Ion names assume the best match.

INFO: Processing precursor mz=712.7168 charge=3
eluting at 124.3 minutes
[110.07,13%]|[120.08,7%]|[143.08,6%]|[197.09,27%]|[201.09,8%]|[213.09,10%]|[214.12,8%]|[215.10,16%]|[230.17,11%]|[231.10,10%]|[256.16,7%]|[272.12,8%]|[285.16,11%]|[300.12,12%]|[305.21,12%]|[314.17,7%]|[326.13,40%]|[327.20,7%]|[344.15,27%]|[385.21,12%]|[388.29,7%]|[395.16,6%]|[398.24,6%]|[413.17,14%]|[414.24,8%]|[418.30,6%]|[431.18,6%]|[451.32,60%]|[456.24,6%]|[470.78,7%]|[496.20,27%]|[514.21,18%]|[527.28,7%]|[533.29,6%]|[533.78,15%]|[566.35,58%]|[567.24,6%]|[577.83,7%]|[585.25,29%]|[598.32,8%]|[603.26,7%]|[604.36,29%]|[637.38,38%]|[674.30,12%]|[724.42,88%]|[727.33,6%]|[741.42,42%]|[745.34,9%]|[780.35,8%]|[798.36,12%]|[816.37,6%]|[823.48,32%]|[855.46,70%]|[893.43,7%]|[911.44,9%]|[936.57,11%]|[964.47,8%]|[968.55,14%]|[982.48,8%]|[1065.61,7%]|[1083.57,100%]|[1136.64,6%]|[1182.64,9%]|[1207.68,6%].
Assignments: int. AA 143.08 | b2-H2O 197.09 | int. AE 201.09 | int. TE-H2O 213.09 | int. AAA 214.12 | b2 215.10 | int. TE 231.10 | int. AAI 256.16 | int. AAE 272.12 | int. AAAA 285.16 | cleaved tag 305.21 | int. AEL 314.17 | b3-H2O 326.13 | int. AAAI 327.20 | b3 344.15 | int. IAAE 385.21 | b4-H2O 413.17 | b4 431.18 | y1 451.32 | b5-H2O 514.21 | y2 566.35 | b6-H2O 585.25 | b6 603.26 | y3 637.38 | b7 674.30 | y4 724.42 | b8-H2O 727.33 | b8 745.34 | b9-H2O 798.36 | b9 816.37 | y5 823.48 | b10-H2O 911.44 | y6 936.57 | b11-H2O 982.48 | y7 1065.61 | y8 1136.64 | y9 1207.68
Leading candidate: (+42.01)-ATESTAAAAIAAELVSADK(+304.21) (very strong, 99%)
Mass error: +0.2 ppm; Share of listed intensity explained: 59%; Bond coverage: 16 of 18; From protein: Nuclear autoantigenic sperm protein (Nasp, Q99MD9); Position in protein: 2-20; Organism: Mus musculus; Observed mass: 2135.129 Da; Residues the ladder does not order: A1-T2, T5-A6

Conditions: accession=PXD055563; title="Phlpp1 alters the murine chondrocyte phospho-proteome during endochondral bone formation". The material is from Mus musculus. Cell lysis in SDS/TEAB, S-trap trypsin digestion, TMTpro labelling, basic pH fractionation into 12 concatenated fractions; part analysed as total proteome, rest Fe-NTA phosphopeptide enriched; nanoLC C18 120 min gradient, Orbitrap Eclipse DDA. Digest: trypsin.